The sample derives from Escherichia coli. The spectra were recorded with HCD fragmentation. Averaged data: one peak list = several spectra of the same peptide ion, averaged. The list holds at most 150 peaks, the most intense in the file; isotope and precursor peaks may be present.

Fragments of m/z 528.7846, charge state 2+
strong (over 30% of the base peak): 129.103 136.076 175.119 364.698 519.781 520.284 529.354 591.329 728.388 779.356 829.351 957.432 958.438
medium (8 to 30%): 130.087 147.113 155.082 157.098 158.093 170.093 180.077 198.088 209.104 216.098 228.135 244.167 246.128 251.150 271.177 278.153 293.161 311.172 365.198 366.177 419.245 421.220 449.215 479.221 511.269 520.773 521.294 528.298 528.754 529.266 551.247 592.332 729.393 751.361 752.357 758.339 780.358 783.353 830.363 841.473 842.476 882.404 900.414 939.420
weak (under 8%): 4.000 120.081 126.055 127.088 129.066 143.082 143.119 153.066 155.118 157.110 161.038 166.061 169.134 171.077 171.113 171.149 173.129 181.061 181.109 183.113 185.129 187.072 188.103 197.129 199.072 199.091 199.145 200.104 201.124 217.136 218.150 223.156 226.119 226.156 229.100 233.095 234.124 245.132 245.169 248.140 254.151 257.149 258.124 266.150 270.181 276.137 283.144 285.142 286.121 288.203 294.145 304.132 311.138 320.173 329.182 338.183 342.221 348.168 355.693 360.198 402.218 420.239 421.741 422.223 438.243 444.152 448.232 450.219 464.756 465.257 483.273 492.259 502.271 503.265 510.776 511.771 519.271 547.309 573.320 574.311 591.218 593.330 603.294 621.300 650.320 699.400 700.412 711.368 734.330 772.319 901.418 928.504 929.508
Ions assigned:
  175.119 y1 +R
  288.203 y2 +L
  419.245 y3 +M
  591.329 y5 +AT
  728.388 y6 +H
  364.698 y6(2+)
  841.473 y7 +L
  928.504 y8 +S
  464.756 y8(2+)
  216.098 b2 +QS
  329.182 b3 +L
  157.110 y1-H2O
  158.093 y1-NH3
  271.177 y2-NH3
  402.218 y3-NH3
  503.265 y4-NH3
  573.320 y5-H2O
  711.368 y6-NH3
  355.693 y6-H2O(2+)
  198.088 b2-H2O
  199.072 b2-NH3
  311.172 b3-H2O
  448.232 b4-H2O
  449.215 b4-NH3
  519.271 b5-H2O
  621.300 b6-NH3
  751.361 b7-H2O
  188.103 a2
  519.781 prec-H2O(2+)
  173.129 int. SL-CO
  181.109 int. HA-CO
  183.113 int. SL-H2O
  201.124 int. SL
  209.104 int. HA
  217.136 int. ML-CO
  223.156 int. LH-CO
  233.095 int. TM
  245.132 int. ML
  251.150 int. LH
  286.121 int. ATM-H2O
  304.132 int. ATM
  320.173 int. SLH-H2O
  338.183 int. SLH
  199.091 b2-H2O isotope
  365.198 y6(2+) isotope
  450.219 b4-NH3 isotope
  465.257 y8(2+) isotope
  592.332 y5 isotope
  593.330 y5 2nd isotope
  729.393 y6 isotope
  752.357 b7-H2O isotope
  842.476 y7 isotope
  929.508 y8 isotope
Assignment: QSLHATMLR [confident, 99%]
Chemical formula: C44H77N15O13S; Calculated monoisotopic mass: 1055.5546 Da; Cleavages seen: 7 of 8; Stretches of unproven order: A5-T6